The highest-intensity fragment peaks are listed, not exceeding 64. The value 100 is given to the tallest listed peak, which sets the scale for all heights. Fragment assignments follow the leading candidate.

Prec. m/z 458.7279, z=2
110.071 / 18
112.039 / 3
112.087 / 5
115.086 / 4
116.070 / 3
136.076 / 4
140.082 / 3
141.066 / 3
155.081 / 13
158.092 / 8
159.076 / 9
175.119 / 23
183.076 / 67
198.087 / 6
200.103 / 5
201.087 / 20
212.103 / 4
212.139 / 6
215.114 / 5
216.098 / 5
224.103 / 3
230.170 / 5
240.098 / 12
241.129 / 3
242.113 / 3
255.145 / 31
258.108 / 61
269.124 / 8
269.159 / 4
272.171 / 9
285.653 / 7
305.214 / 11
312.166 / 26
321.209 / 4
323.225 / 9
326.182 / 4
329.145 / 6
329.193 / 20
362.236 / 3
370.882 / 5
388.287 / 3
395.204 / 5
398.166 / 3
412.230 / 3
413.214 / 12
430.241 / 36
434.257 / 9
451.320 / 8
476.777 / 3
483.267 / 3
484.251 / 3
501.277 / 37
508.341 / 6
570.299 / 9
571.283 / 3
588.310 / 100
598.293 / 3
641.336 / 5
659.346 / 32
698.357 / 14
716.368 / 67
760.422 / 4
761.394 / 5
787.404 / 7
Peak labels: y1 +R at 175.119 | y2 +P at 272.171 | y3 +G at 329.193 | y4 +T at 430.241 | y5 +A at 501.277 | y6 +S at 588.310 | y7 +A at 659.346 | y8 +G at 716.368 | y9 +A at 787.404 | b2 +[Acetyl]-SA at 201.087 | b3 +G at 258.108 | b4 +A at 329.145 | y1-NH3 at 158.092 | y2-NH3 at 255.145 | y3-NH3 at 312.166 | y4-H2O at 412.230 | y4-NH3 at 413.214 | y5-H2O at 483.267 | y5-NH3 at 484.251 | y6-H2O at 570.299 | y6-NH3 at 571.283 | y6-H2O 2+ at 285.653 | y7-H2O at 641.336 | y8-H2O at 698.357 | b2-H2O at 183.076 | b3-H2O at 240.098 | b5-H2O at 398.166 | internal AS-H2O at 141.066 | internal GP at 155.081 | internal AS at 159.076 | internal GAS-H2O at 198.087 | internal AGA at 200.103 | internal GAS at 216.098 | imm(R-NH3) at 112.087
First choice: [Acetyl]-SAGASATGPR
Match probability: 99%
Elemental formula: C36H61N13O15
Calculated monoisotopic mass: 915.4410 Da
Error: +0.3 ppm
Bond coverage: 9 of 9
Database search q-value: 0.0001
Protein: Ubiquitin carboxyl-terminal hydrolase 19 (Usp19, Q3UJD6)
Location: 2-11
Taxon: Mus musculus

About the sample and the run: The material is from Mus musculus. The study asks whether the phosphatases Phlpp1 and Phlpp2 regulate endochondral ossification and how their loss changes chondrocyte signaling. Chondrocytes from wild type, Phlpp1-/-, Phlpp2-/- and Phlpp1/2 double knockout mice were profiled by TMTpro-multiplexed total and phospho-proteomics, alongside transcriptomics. Sample details: material: chondrocytes; extract: total protein (unenriched); fraction: 07. Peptides were generated by digestion with trypsin. Mass spectrometer: Orbitrap Fusion Lumos.